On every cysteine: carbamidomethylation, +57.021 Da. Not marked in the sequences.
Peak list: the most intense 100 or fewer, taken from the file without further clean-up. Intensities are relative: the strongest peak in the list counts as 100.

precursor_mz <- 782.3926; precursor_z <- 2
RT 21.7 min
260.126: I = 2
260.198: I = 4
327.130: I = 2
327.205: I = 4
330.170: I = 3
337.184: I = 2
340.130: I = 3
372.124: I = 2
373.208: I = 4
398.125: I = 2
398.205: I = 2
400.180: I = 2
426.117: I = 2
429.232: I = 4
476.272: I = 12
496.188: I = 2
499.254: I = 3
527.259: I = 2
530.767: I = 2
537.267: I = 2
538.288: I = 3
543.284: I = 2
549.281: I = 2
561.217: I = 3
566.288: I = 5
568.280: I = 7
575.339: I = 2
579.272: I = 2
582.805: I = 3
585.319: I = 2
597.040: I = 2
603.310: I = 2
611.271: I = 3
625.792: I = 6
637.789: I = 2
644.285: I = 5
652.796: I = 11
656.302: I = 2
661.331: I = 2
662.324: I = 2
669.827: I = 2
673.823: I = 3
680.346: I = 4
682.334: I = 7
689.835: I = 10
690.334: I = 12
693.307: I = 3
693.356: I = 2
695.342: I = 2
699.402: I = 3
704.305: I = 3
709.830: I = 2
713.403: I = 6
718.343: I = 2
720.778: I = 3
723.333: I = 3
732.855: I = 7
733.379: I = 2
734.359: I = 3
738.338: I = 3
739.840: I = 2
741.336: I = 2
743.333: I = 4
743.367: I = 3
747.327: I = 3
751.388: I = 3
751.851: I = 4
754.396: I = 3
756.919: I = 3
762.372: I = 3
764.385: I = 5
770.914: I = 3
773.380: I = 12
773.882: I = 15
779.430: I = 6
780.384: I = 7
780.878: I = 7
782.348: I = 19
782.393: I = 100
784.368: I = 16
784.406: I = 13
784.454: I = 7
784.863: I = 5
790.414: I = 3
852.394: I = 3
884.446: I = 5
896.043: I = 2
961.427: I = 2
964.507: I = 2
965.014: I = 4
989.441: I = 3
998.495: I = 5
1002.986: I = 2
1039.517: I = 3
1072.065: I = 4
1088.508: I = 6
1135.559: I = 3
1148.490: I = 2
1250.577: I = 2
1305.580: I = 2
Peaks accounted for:
* 260.198 = y2
* 476.272 = y4
* 575.339 = y5
* 884.446 = y8
* 998.495 = y9
* 1135.559 = y10
* 568.280 = y10 2+
* 1250.577 = y11
* 625.792 = y11 2+
* 682.334 = y12 2+
* 732.855 = y13 2+
* 429.232 = b4
* 566.288 = b5
* 680.346 = b6
* 852.394 = b8
* 989.441 = b9
* 1088.508 = b10
* 652.796 = b12 2+
* 673.823 = y12-NH3 2+
* 662.324 = b6-H2O
* 579.272 = b11-H2O 2+
* 644.285 = b12-NH3 2+
* 773.380 = p-H2O 2+
* 773.882 = p-NH3 2+
* 782.393 = p 2+
Suggested sequence: VTLDHNGDHVSELK
Assignment confidence: 99%
Calculated mass: 1562.7689 Da
Intensity explained: 46%
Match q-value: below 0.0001

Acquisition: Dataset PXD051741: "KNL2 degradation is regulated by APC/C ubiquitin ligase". Derived from Arabidopsis thaliana. Peptides were generated by digestion with trypsin. For these measurements the instrument was maXis.